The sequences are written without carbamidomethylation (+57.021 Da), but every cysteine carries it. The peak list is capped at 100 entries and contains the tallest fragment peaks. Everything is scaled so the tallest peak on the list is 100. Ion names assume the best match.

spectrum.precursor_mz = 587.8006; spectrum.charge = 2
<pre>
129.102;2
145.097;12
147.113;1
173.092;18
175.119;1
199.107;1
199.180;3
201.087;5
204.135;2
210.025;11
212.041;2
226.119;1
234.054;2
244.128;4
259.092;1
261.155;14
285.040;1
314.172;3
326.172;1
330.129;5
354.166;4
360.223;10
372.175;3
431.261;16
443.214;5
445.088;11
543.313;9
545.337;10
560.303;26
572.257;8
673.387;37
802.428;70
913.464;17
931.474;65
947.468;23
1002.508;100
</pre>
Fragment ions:
* 147.113 = y1
* 204.135 = y2
* 261.155 = y3
* 360.223 = y4
* 431.261 = y5
* 560.303 = y6
* 673.387 = y7
* 802.428 = y8
* 931.474 = y9
* 1002.508 = y10
* 173.092 = b2
* 244.128 = b3
* 129.102 = y1-H2O
* 913.464 = y9-H2O
* 226.119 = b3-H2O
* 145.097 = a2
* 201.087 = int AE
* 259.092 = int EE
* 314.172 = int IEA
* 330.129 = int AEE
* 354.166 = int EEI-H2O
* 372.175 = int EEI
* 443.214 = int AEEI
Likeliest peptide: TAAEEIEAVGGK
Certainty: 0.99
Alternatives: nothing close
Elemental formula: C49H83N13O20; Monoisotopic mass: 1173.5877 Da; Explained intensity: 84%; Bonds covered: 10 of 11; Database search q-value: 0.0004; Precursor neutral mass: 1173.587 Da

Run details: The specimen is from Homo sapiens. Sample details: clinical group: ovarian cancer metastasis; extract: ECM enrichment, urea solubilization, trypsin digest. Proteins were cut into peptides with trypsin. The measurements were made on Q Exactive.